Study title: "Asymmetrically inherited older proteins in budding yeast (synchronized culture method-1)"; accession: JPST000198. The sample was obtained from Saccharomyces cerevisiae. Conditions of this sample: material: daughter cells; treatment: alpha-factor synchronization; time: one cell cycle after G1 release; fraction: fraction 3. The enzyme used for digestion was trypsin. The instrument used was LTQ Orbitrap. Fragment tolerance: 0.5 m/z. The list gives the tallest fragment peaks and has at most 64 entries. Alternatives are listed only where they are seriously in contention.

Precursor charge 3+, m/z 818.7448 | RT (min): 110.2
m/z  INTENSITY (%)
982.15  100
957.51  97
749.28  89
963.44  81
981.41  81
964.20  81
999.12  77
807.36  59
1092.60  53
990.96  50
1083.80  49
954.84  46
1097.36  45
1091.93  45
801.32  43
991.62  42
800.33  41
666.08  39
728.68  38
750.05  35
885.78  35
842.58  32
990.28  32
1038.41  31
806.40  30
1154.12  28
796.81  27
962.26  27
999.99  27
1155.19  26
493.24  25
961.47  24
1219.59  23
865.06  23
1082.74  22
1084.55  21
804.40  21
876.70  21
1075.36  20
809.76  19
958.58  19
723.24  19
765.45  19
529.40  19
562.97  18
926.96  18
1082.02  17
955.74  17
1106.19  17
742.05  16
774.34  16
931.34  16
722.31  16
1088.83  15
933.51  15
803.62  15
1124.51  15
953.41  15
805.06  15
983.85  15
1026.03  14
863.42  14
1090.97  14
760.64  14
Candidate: C[Carbamidomethyl]ITAFQSYIGENIDPLVELSGK (90%)
Precursor error: -0.9 ppm | Share of listed intensity explained: 20% | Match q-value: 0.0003 | Protein match: Adenylyl cyclase-associated protein (SRV2, P17555) | Observed mass: 2453.213 Da | Residues the ladder does not order: C1-I2, T3-F5, Q6-I9, G10-I13, P15-V17, L19-K22
Ions assigned: y8 at 842.58, y9 at 957.51, y17++ at 931.34, y20++ at 1090.97, b9 at 1084.55, b13++ at 749.28, b14++ at 807.36, b17++ at 961.47, b18++ at 1026.03, b8-H2O at 953.41, b10-NH3 at 1124.51, y9 isotope at 958.58